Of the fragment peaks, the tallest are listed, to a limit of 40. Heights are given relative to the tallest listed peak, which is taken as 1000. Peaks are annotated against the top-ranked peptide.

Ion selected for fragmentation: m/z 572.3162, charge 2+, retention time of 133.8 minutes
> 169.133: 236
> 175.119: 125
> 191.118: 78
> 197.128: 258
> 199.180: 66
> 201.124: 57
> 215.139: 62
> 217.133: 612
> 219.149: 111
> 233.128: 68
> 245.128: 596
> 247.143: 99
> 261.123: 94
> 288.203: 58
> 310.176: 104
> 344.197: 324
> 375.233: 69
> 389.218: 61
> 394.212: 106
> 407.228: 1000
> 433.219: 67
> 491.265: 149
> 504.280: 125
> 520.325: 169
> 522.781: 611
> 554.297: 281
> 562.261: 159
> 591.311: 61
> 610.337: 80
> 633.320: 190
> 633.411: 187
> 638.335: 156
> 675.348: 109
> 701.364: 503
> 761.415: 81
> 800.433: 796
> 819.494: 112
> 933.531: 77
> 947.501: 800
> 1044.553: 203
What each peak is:
310.176	y2 +YK
407.228	y3 +P
554.297	y4 +F
701.364	y5 +F
800.433	y6 +V
947.501	y7 +F
1044.553	y8 +P
522.781	y8(2+)
197.128	b2 +VP
344.197	b3 +F
389.218	y3-H2O
169.133	a2
217.133	internal PF-CO
219.149	internal FV-CO
233.128	internal PY-CO
245.128	internal PF
247.143	internal FV
261.123	internal PY
394.212	internal FVF
491.265	internal PFVF
638.335	internal PFVFF
Ranked matches:
1. VPFVFFPYK 0.99
Elemental formula: C62H82N10O11 | Calculated monoisotopic mass: 1142.6165 Da | Error: +1.2 ppm | Explained intensity: 79% | Backbone bonds with an ion: 7 of 8 | Source protein: Aspartate carbamoyltransferase catalytic subunit (pyrB, O66726) | Neutral mass: 1142.618 Da | Residues whose order the peaks leave open: Y8-K9

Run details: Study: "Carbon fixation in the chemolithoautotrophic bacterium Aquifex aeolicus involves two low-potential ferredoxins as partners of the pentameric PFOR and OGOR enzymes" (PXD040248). Species sampled: Aquifex aeolicus. Digestion was done with trypsin. Precursors were fragmented using HCD; instrument: Q Exactive.